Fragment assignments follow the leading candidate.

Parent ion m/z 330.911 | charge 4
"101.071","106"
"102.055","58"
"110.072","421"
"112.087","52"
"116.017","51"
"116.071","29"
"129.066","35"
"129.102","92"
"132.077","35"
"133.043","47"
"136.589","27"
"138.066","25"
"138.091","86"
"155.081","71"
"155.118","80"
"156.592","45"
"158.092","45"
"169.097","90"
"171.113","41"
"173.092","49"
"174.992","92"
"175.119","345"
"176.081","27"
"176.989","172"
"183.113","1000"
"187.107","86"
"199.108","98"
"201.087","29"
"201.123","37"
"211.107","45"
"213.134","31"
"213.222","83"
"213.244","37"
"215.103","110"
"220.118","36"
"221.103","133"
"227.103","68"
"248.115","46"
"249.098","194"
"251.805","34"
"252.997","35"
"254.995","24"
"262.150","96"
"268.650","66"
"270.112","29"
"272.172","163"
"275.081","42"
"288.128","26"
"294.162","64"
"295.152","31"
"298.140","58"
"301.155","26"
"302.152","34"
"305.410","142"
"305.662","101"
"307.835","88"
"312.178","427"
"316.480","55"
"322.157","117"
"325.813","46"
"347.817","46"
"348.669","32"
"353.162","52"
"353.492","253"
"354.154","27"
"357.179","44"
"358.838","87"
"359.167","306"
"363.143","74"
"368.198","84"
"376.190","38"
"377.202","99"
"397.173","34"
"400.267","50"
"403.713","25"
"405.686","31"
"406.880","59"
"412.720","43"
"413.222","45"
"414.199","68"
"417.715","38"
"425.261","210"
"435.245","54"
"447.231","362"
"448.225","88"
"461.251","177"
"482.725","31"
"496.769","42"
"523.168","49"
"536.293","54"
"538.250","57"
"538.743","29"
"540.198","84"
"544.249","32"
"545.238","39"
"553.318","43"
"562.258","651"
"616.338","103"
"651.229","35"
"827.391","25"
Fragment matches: 175.119 is y1 +R, 312.178 is y2 +H, 156.592 is y2^2, 425.261 is y3 +L, 213.134 is y3^2, 553.318 is y4 +Q, 827.391 is y6 +NC(+57.02), 414.199 is y6^2, 482.725 is y7^2 +H, 322.157 is y7^3, 357.179 is b3 +EVQ, 158.092 is y1-NH3, 295.152 is y2-NH3, 536.293 is y4-NH3, 268.650 is y4-NH3^2, 348.669 is y5-NH3^2, 405.686 is y6-NH3^2, 538.250 is y8-NH3^2, 211.107 is b2-H2O, 102.055 is a1, 201.123 is a2, 540.198 is QHNC(+57.02) internal, 101.071 is Q immonium, 110.072 is H immonium, 112.087 is R-NH3 immonium, 133.043 is C(cam) immonium
Peptide: EVQHNC(+57.02)QLHR - very high, 99%
Modified residues: carbamidomethylation on C6
Molecular formula: C53H85N21O17S
Monoisotopic mass: 1319.6153 Da
Backbone bonds with an ion: 6 of 9
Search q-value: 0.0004
Protein: PTB domain-containing engulfment adapter protein 1 (GULP1, Q9UBP9)
Location: 88-97
Species: Homo sapiens

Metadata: The sample was sourced from Homo sapiens. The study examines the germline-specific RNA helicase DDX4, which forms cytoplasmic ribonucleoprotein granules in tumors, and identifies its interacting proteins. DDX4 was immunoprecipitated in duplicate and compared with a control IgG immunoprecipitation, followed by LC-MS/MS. Recorded for this sample: treatment: control IgG immunoprecipitation; extract: immunoprecipitate. Digestion of the proteins employed trypsin. MS instrument: LTQ Orbitrap Elite | fragmentation: HCD.